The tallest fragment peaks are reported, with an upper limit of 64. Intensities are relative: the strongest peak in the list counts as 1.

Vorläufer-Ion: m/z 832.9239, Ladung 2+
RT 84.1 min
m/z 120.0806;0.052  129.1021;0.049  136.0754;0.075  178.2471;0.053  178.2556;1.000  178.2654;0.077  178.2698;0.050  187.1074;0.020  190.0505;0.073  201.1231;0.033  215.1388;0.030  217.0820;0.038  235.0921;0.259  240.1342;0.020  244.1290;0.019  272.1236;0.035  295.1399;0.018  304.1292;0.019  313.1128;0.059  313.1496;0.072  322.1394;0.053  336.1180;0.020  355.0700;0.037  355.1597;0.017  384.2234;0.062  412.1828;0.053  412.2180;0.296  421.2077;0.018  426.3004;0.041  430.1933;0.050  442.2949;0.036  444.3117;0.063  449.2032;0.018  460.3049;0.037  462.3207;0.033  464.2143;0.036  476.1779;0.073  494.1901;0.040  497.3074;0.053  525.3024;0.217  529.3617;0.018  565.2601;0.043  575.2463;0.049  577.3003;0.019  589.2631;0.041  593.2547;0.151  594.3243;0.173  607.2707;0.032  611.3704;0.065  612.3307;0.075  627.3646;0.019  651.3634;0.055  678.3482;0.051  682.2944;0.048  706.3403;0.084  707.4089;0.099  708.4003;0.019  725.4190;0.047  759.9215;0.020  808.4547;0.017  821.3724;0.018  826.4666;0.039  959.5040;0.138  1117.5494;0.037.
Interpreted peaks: 136.0754 = imm. Y, 217.0820 = y2-H2O, 235.0921 = y2, 244.1290 = a3, 272.1236 = b3, 295.1399 = internal-PTN-H2O, 304.1292 = internal-SAY-H2O, 313.1496 = internal-PTN, 322.1394 = internal-SAY, 412.1828 = b5-H2O, 412.2180 = internal-PTNV, 421.2077 = internal-VSAY, 430.1933 = b5, 525.3024 = internal-PTNVI, 565.2601 = a6, 575.2463 = b6-H2O, 593.2547 = b6, 612.3307 = internal-PTNVIS, 678.3482 = a7, 706.3403 = b7, 959.5040 = y9, 1117.5494 = b11
Rank 1: GDVSAYIPTNVISITD, probable, 90%
Modifications: none
Molecular formula: C73H117N17O27
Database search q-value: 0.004
Taxon: Homo sapiens
Precursor neutral mass: 1663.833 Da
Order taken from the database: G1-V3, S4-A5, P8-V11, I12-I14, T15-D16

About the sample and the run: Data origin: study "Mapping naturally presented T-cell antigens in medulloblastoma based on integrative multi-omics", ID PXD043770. Source organism: Homo sapiens. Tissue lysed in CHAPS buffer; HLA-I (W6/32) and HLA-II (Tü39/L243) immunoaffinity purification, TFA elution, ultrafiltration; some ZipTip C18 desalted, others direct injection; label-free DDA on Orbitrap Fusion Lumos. Conditions of this sample: material: brain tumor tissue; clinical group: medulloblastoma; extract: HLA class II immunoprecipitation (Tü39 and L243). Proteolytic digestion was not part of the sample preparation. Spectra were recorded on Orbitrap Fusion Lumos using HCD fragmentation.